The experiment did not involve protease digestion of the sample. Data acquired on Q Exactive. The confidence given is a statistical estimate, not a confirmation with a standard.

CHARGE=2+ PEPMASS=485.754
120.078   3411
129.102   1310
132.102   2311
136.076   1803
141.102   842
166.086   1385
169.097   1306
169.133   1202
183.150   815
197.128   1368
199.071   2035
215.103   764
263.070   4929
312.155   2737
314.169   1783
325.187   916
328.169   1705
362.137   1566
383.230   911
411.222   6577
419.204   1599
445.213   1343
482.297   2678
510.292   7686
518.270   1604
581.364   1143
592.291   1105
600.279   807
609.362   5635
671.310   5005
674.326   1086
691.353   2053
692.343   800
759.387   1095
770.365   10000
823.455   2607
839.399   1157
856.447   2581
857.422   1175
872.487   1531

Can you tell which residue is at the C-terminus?
It is leucine or isoleucine (L/I).

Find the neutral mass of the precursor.
It is 969.493 Da, since (m/z − 1.00728) × 2 gives that value.

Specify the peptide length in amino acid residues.
9 residues in total.

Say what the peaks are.
132.10 is y1 +L | 445.21 is b4 | 671.31 is b6 +PE | 839.40 is b8 +PA | 411.22 is y4-H2O | 183.15 is a2

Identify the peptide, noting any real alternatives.
1. LPSM(+15.99)PEPAL [0.99]

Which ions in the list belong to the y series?
y1.

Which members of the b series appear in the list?
b4, b6 and b8.